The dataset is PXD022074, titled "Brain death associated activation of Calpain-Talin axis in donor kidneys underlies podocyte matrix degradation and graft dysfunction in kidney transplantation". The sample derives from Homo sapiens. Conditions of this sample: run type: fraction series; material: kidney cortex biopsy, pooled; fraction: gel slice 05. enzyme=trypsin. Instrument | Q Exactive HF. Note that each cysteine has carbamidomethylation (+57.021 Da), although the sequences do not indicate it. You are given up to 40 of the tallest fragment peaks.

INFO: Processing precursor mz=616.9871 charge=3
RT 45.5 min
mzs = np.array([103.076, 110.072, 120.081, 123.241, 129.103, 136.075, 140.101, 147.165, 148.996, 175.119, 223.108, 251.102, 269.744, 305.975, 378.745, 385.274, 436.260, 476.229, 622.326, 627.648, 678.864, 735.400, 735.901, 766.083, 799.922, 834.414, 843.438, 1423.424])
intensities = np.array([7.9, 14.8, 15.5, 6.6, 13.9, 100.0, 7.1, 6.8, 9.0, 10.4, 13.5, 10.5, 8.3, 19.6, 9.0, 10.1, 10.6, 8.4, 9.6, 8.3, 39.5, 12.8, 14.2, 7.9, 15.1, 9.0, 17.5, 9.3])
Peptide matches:
- YSELLQEDDRQLIAR (prob. 99%)
Modified residues: none
Monoisotopic mass: 1847.9377 Da
Error: +0.9 ppm
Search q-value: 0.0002
Taxon: Homo sapiens
Measured neutral mass: 1847.939 Da
Stretches of unproven order: Q6-D8, R10-A14
Ion assignments: 136.075 imm. Y, 175.119 y1, 223.108 a2, 251.102 b2, 378.745 y6^2+, 436.260 y7^2+, 622.326 y10^2+, 678.864 y11^2+, 735.400 y12^2+, 735.901 y12^2+ isotope, 799.922 y13^2+, 843.438 y14^2+